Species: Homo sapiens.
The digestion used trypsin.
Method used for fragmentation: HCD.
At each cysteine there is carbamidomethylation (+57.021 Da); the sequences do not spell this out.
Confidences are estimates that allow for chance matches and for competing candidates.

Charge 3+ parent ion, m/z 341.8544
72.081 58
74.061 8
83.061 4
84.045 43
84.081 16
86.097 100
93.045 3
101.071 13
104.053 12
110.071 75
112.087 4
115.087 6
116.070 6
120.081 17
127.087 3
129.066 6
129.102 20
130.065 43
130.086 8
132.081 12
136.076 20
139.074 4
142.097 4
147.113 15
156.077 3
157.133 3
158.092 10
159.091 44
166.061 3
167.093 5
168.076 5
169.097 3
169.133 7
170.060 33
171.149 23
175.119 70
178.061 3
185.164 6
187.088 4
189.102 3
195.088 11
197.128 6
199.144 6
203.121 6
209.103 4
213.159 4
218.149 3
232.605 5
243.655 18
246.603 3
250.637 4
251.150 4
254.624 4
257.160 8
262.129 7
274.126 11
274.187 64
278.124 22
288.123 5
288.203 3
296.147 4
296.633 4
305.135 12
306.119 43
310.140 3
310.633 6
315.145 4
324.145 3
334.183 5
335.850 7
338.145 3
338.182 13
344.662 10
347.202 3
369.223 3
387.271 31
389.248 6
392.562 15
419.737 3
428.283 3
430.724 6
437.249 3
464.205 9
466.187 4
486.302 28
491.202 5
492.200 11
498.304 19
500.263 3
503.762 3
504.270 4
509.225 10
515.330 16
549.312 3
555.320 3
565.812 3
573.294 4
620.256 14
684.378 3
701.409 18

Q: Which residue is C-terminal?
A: The residue is arginine (R).

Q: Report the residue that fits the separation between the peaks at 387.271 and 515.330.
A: Taking the difference yields 128.059, in agreement with glutamine (Q), residue mass 128.059.

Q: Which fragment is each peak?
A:
* 72.081 = immonium V
* 84.045 = immonium Q-17
* 86.097 = immonium L/I
* 101.071 = a1
* 110.071 = immonium H
* 112.087 = immonium R-17
* 158.092 = a2
* 159.091 = immonium W
* 167.093 = internal-GH-28
* 168.076 = b2-18
* 175.119 = y1
* 185.164 = internal-IV-28
* 195.088 = internal-GH
* 213.159 = internal-IV
* 246.603 = b4-17^2+
* 257.160 = y2-17
* 274.187 = y2
* 305.135 = b3-18
* 306.119 = b3-17
* 310.140 = b5-18^2+
* 310.633 = b5-17^2+
* 315.145 = internal-WQ
* 324.145 = internal-HW
* 335.850 = parent-18^3+
* 387.271 = y3
* 419.737 = y6^2+
* 492.200 = b4-17
* 498.304 = y4-17
* 509.225 = b4
* 515.330 = y4
* 620.256 = b5-17
* 684.378 = y5-17
* 701.409 = y5

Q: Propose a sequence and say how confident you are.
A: QGHWQIVR (confidence 99%)

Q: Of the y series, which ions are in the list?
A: y1, y2, y3, y4, y5 and y6.

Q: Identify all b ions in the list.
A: b4.

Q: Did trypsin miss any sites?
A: Zero.